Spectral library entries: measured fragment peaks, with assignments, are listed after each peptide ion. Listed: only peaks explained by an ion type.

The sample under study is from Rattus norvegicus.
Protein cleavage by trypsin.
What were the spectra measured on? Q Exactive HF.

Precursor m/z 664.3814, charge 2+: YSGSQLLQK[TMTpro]
[
1) 136.076 / 0.33 (Y immonium)
2) 223.108 / 0.09 (a(2))
3) 251.103 / 0.09 (b(2))
4) 273.119 / 0.07 (int(GSQ))
5) 290.113 / 0.10 (b(3)-H2O)
6) 305.215 / 0.43 (tag ion)
7) 360.150 / 0.08 (int(SGSQ))
8) 377.145 / 0.06 (b(4)-H2O)
9) 395.156 / 0.04 (b(4))
10) 451.320 / 1.00 (y(1))
11) 561.369 / 0.10 (y(2)-H2O)
12) 562.352 / 0.38 (y(2)-NH3)
13) 579.379 / 0.71 (y(2))
14) 618.288 / 0.04 (b(6)-H2O)
15) 692.463 / 0.78 (y(3))
16) 805.547 / 0.35 (y(4))
17) 1327.754 / 0.92 (prec)
]
Reliability: 0.99

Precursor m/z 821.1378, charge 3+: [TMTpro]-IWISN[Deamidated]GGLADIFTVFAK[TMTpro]
[
1) 120.081 / 0.44 (F immonium)
2) 159.092 / 0.05 (W immonium)
3) 173.128 / 0.06 (int(IS-CO))
4) 201.123 / 0.12 (int(IS))
5) 229.118 / 0.08 (int(DI))
6) 231.112 / 0.09 (int(FT-H2O))
7) 249.123 / 0.06 (int(FT))
8) 300.155 / 0.06 (int(LAD))
9) 305.214 / 0.15 (tag ion)
10) 317.109 / 0.07 (int(SN[Deamidated]GG))
11) 357.176 / 0.05 (int(GLAD))
12) 390.304 / 0.05 (a(1))
13) 418.299 / 0.37 (b(1))
14) 451.320 / 0.78 (y(1))
15) 522.357 / 0.65 (y(2))
16) 604.378 / 0.36 (b(2))
17) 669.426 / 1.00 (y(3))
18) 717.462 / 0.73 (b(3))
19) 768.494 / 0.25 (y(4))
20) 786.483 / 0.07 (b(4)-H2O)
21) 804.494 / 0.33 (b(4))
22) 869.542 / 0.22 (y(5))
23) 919.521 / 0.16 (b(5))
24) 976.543 / 0.17 (b(6))
25) 1015.554 / 0.05 (b(7)-H2O)
26) 1016.614 / 0.15 (y(6))
27) 1033.564 / 0.69 (b(7))
28) 1146.648 / 0.34 (b(8))
29) 1217.684 / 0.23 (b(9))
30) 1314.702 / 0.11 (b(10)-H2O)
31) 1332.713 / 0.77 (b(10))
32) 1445.797 / 0.12 (b(11))
33) 1675.902 / 0.05 (b(13)-H2O)
]
Reliability: 0.99

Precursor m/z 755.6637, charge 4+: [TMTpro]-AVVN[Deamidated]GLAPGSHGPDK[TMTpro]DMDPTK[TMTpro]
[
1) 110.071 / 0.18 (H immonium)
2) 305.214 / 0.07 (tag ion)
3) 376.251 / 0.13 (b(1))
4) 379.172 / 0.06 (int(PGSH))
5) 436.193 / 0.04 (int(PGSHG))
6) 451.319 / 0.14 (y(1))
7) 475.319 / 0.23 (b(2))
8) 552.367 / 0.05 (y(2))
9) 574.388 / 0.17 (b(3))
10) 649.420 / 0.96 (y(3))
11) 689.415 / 0.34 (b(4))
12) 746.437 / 0.74 (b(5))
13) 764.447 / 0.08 (y(4))
14) 794.402 / 0.04 (int(DK[TMTpro]DM))
15) 831.525 / 0.12 (a(6))
16) 859.520 / 0.45 (b(6))
17) 895.487 / 0.10 (y(5))
18) 930.557 / 0.62 (b(7))
19) 1006.482 / 0.07 (int(PDK[TMTpro]DMD))
20) 1010.514 / 0.04 (y(6))
21) 1171.664 / 0.04 (b(10))
22) 1280.728 / 0.04 (a(11))
23) 1290.709 / 0.05 (b(11)-H2O)
24) 1308.723 / 0.07 (b(11))
25) 1365.745 / 0.08 (b(12))
26) 1442.816 / 0.12 (y(7))
27) 1577.823 / 0.07 (b(14))
28) 1654.896 / 0.22 (y(9))
29) 1711.917 / 0.51 (y(10))
30) 1848.975 / 0.25 (y(11))
31) 1993.029 / 0.10 (y(13))
32) 2072.072 / 0.09 (y(14)-H2O)
33) 2090.082 / 1.00 (y(14))
34) 2125.155 / 0.09 (b(16))
35) 2161.121 / 0.17 (y(15))
36) 2331.221 / 0.09 (y(17))
37) 2353.207 / 0.04 (b(18)-H2O)
38) 2371.219 / 0.46 (b(18))
39) 3019.629 / 0.61 (prec)
]
Reliability: 0.99

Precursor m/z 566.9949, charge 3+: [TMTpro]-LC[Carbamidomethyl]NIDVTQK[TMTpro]
[
1) 201.123 / 0.04 (int(VT))
2) 229.118 / 0.05 (int(ID))
3) 230.113 / 0.05 (int(TQ))
4) 275.081 / 0.05 (int(C[Carbamidomethyl]N))
5) 305.214 / 0.25 (tag ion)
6) 390.303 / 0.09 (a(1))
7) 418.298 / 0.60 (b(1))
8) 451.320 / 0.94 (y(1))
9) 561.369 / 0.04 (y(2)-H2O)
10) 562.351 / 0.27 (y(2)-NH3)
11) 578.329 / 0.44 (b(2))
12) 579.378 / 0.37 (y(2))
13) 664.378 / 0.09 (a(3))
14) 680.427 / 0.49 (y(3))
15) 692.372 / 1.00 (b(3))
16) 777.461 / 0.11 (a(4))
17) 779.494 / 0.10 (y(4))
18) 805.456 / 0.17 (b(4))
19) 894.521 / 0.11 (y(5))
20) 903.456 / 0.11 (b(5)-NH3)
21) 920.483 / 0.82 (b(5))
22) 1019.551 / 0.06 (b(6))
]
Reliability: 0.99